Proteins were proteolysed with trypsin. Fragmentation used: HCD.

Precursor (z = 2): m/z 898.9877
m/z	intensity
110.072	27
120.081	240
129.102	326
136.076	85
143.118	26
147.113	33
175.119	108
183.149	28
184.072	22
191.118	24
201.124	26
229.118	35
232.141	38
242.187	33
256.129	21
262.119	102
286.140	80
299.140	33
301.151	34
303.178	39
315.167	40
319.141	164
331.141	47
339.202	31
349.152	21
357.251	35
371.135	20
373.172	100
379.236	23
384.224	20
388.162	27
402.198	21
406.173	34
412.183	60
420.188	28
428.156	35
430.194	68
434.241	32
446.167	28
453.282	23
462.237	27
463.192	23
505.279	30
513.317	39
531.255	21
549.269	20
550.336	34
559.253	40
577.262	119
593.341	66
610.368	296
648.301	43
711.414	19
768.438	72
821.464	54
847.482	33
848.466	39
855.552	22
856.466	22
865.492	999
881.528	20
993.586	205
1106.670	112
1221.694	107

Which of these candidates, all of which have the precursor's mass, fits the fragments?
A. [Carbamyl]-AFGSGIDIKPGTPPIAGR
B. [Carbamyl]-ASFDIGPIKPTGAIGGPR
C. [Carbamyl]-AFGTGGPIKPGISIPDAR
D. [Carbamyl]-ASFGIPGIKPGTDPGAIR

Result: A, [Carbamyl]-AFGSGIDIKPGTPPIAGR. Matched fragment ions of the b and y series: 15 for A, 3 for B, 5 for C and 4 for D.

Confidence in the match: secure, 99%
What each peak is:
865.492 y9+
610.368 y6+
120.081 Imm-F
993.586 y10+
319.141 b3+
1106.670 y11+
175.119 y1+
1221.694 y12+
262.119 b2+
373.172 int(SGID)
286.140 int(GID)
768.438 y8+
593.341 y6-NH3+
315.167 int(GSGI)
303.178 y3+
513.317 y5+
848.466 y9-NH3+
232.141 y2+
229.118 int(ID)
406.173 b4+
242.187 int(IK)
847.482 y9-H2O+
339.202 int(PIAG)
388.162 b4-H2O+
201.124 int(ID-CO)
463.192 b5+
379.236 int(PPIA)
349.152 int(FGSG)
256.129 int(PGT)
384.224 int(KPGT)
711.414 y7+